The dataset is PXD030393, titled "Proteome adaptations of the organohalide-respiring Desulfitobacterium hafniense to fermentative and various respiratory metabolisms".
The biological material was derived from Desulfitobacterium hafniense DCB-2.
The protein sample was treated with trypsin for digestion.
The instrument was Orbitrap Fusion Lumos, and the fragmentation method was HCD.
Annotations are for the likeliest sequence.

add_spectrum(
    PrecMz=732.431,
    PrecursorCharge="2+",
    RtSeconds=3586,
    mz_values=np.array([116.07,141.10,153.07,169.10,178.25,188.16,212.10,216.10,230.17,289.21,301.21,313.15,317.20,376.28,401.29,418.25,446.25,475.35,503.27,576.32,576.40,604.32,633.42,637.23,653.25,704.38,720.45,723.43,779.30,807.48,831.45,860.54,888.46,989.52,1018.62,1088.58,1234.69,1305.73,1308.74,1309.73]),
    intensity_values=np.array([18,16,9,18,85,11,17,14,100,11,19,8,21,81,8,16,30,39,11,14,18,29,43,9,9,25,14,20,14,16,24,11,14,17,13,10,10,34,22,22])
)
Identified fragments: {"y1": 376.28, "y2": 475.35, "y3": 576.40, "y4": 633.42, "y6": 860.54, "y8": 1018.62, "b1": 317.20, "b2": 446.25, "b3": 503.27, "b4": 604.32, "b6": 831.45, "b7": 888.46, "b8": 989.52, "b9": 1088.58, "a1": 289.21, "a2": 418.25, "a4": 576.32, "precursor-H2O^2": 723.43, "cleaved tag": 230.17}
Sequence: [+229.1629]-SEGTQVGTVK[+229.1629]
Confidence: 99%
PTMs: a TMT 6/10/11-plex tag on the N-terminus and a TMT 6/10/11-plex tag on K10
Molecular formula: C57[13C]8H112N14[15N]2O21
Explained intensity: 57%
Backbone bonds with an ion: 8 of 9
Protein: PRC-barrel domain-containing protein (Dhaf_3061, B8G023)
Position in protein: 16-25
Organism: Desulfitobacterium hafniense
Termini: one end was not made by the enzyme
Stretches of unproven order: Q5-V6